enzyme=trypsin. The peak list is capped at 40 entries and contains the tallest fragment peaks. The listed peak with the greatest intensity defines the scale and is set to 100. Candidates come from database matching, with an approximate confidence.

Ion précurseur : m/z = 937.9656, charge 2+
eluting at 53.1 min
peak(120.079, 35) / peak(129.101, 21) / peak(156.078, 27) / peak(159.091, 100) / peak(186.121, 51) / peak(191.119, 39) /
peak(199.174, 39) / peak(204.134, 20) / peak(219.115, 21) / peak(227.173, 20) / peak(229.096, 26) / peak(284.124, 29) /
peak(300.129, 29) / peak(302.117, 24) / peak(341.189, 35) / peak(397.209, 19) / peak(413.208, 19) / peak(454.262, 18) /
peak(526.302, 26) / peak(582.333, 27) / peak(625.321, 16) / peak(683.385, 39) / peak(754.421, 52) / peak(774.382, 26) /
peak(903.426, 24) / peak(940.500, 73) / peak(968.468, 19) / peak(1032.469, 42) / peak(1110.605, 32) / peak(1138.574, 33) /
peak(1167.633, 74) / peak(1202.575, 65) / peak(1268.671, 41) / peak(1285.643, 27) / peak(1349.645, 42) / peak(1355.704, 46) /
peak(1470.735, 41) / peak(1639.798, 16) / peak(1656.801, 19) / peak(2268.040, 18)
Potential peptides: {"AFWDSTGGLWATGALHGK": "99%"}
Mods: none; Calculated mass: 1873.9111 Da; Error: +2.9 ppm; Intensity explained: 53%; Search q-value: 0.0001; Precursor neutral mass: 1873.917 Da; Order taken from the database: A1-F2, G8-L9, G13-L15, G17-K18
Ions assigned: [(120.079, "F immonium"), (129.101, "y1-H2O"), (159.091, "W immonium"), (191.119, "a2"), (204.134, "y2"), (219.115, "b2"), (341.189, "y3"), (582.333, "y6"), (683.385, "y7"), (754.421, "y8"), (940.500, "y9"), (1110.605, "y11"), (1167.633, "y12"), (1268.671, "y13"), (1355.704, "y14"), (1470.735, "y15"), (1639.798, "y16-NH3"), (1656.801, "y16")]